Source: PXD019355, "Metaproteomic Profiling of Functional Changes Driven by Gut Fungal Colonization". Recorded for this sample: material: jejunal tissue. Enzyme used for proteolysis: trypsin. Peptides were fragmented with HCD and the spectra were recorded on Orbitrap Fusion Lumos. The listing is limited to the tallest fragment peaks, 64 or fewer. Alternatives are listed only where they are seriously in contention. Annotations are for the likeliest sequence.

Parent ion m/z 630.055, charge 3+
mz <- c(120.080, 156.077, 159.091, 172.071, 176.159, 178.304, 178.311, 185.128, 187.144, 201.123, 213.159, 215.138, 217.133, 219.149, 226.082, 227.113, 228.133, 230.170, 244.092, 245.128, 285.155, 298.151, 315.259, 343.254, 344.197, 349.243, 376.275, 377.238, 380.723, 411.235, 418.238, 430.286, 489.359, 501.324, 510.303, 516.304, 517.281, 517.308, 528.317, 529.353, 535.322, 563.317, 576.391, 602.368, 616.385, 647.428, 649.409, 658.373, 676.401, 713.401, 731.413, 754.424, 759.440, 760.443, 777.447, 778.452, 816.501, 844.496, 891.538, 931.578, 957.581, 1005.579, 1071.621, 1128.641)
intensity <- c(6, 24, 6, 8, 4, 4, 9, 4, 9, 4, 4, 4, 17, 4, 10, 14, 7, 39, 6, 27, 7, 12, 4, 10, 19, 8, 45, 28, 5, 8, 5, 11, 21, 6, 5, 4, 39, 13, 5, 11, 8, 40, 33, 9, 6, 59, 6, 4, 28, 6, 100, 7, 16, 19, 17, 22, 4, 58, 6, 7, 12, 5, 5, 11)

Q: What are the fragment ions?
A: 376.275 [y1], 489.359 [y2], 576.391 [y3], 647.428 [y4], 931.578 [y7], 343.254 [b1], 430.286 [b2], 529.353 [b3], 616.385 [b4], 731.413 [b5], 844.496 [b6], 957.581 [b7], 1071.621 [b8], 1128.641 [b9], 713.401 [b5-H2O], 315.259 [a1], 816.501 [a6], 172.071 [internal NG], 185.128 [internal IA], 201.123 [internal SL], 228.133 [internal IN], 285.155 [internal ING], 230.170 [cleaved tag]

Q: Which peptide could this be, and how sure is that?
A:
  [TMT6plex]-ISVSDLINGIASLK[TMT6plex] [99%]

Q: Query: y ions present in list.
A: y1, y2, y3, y4 and y7.